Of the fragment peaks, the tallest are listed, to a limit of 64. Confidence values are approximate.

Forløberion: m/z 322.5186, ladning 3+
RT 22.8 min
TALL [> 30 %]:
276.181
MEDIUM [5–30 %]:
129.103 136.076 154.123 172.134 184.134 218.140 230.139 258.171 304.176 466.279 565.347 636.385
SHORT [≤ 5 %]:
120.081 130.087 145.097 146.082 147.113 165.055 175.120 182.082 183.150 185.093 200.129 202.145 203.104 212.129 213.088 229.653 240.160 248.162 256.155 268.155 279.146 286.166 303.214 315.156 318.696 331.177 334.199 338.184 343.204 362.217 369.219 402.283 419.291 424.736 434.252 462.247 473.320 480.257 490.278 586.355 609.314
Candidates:
* VETAVKRY (90%)
Formula: C43H72N12O13
Mass error: -0.2 ppm
Intensity explained: 14%
Bond coverage: 6 of 7
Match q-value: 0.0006
Neutral mass: 964.534 Da
Peak annotations: Imm-Y 136.08; y1 182.08; y5^2 318.70; y2 338.18; y6^2 369.22; y7-18^2 424.74; y3 466.28; y4 565.35; y5 636.39

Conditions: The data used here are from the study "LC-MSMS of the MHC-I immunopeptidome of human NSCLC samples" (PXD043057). Sample origin: Homo sapiens. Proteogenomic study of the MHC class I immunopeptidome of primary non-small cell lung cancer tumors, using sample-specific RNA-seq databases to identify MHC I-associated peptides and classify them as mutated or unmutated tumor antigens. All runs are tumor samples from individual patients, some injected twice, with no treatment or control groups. The sample: material: lung tumor tissue; clinical group: non-small cell lung carcinoma; extract: MHC class I immunoprecipitation (W6/32), eluted peptides. Keep in mind that nobody digested this sample with a protease before measuring it. Mass spectrometer used: orbitrap.